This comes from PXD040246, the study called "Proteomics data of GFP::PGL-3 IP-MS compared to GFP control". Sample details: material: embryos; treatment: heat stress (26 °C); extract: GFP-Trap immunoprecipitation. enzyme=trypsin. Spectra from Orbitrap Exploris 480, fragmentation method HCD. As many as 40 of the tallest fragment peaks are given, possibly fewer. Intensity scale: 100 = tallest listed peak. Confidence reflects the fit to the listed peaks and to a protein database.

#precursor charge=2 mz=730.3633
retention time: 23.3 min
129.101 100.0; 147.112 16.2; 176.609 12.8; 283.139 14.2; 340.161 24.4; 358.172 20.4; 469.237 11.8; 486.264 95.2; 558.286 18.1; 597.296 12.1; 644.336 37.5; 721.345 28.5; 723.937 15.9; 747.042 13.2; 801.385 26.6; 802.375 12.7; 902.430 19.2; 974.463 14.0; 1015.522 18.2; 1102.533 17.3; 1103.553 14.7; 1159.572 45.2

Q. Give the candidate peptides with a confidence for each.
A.
  GDKGSLTWEPNQK - 99%

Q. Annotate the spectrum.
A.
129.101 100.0 [y1-H2O]; 147.112 16.2 [y1]; 176.609 12.8 [n/a]; 283.139 14.2 [b3-H2O]; 340.161 24.4 [b4-H2O]; 358.172 20.4 [b4]; 469.237 11.8 [y4-NH3]; 486.264 95.2 [y4]; 558.286 18.1 [b6]; 597.296 12.1 [y5-H2O]; 644.336 37.5 [y11^2]; 721.345 28.5 [precursor-H2O^2]; 723.937 15.9 [n/a]; 747.042 13.2 [n/a]; 801.385 26.6 [y6]; 802.375 12.7 [n/a]; 902.430 19.2 [y7]; 974.463 14.0 [b9]; 1015.522 18.2 [y8]; 1102.533 17.3 [y9]; 1103.553 14.7 [n/a]; 1159.572 45.2 [y10]